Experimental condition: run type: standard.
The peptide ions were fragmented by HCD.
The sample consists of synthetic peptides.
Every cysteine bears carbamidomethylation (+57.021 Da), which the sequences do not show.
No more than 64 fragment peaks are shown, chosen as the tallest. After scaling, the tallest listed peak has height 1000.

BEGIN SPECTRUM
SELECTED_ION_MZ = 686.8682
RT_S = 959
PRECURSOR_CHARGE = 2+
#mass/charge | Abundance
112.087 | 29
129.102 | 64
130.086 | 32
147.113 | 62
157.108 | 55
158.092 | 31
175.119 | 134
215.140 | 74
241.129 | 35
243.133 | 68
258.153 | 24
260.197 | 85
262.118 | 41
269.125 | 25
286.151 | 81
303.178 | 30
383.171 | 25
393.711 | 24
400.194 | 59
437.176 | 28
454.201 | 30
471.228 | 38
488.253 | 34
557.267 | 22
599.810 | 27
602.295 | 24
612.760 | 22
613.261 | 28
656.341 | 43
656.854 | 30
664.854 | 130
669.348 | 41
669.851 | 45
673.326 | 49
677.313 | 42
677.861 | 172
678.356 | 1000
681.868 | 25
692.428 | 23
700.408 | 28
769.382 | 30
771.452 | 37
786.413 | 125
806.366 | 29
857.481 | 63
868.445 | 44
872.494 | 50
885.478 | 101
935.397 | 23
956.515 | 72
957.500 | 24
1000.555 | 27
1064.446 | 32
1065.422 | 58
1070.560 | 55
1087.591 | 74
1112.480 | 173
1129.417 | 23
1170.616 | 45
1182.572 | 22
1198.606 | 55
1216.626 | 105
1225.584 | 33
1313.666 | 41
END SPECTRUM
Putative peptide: RESQTALVANQR
Probability: 99%
Molecular formula: C55H97N21O20; Calculated mass: 1371.7219 Da; Precursor mass error: -0.0 ppm; Matched intensity: 64%; Bonds covered: 11 of 11; Order not fixed by the main ion series: none
Fragment assignments: 112.09 [imm. R-NH3]; 157.11 [y1-H2O]; 158.09 [y1-NH3]; 175.12 [y1]; 258.15 [a2]; 269.13 [b2-NH3]; 286.15 [b2]; 303.18 [y2]; 393.71 [b7++]; 400.19 [y3-NH3]; 471.23 [y4-NH3]; 488.25 [y4]; 599.81 [b11++]; 602.30 [b5]; 673.33 [b6]; 677.86 [precursor-H2O++]; 678.36 [precursor-NH3++]; 700.41 [y6]; 769.38 [b7-NH3]; 771.45 [y7]; 786.41 [b7]; 857.48 [a8]; 868.45 [b8-NH3]; 872.49 [y8]; 885.48 [b8]; 956.52 [b9]; 1000.56 [y9]; 1070.56 [b10]; 1087.59 [y10]; 1198.61 [b11]; 1216.63 [y11]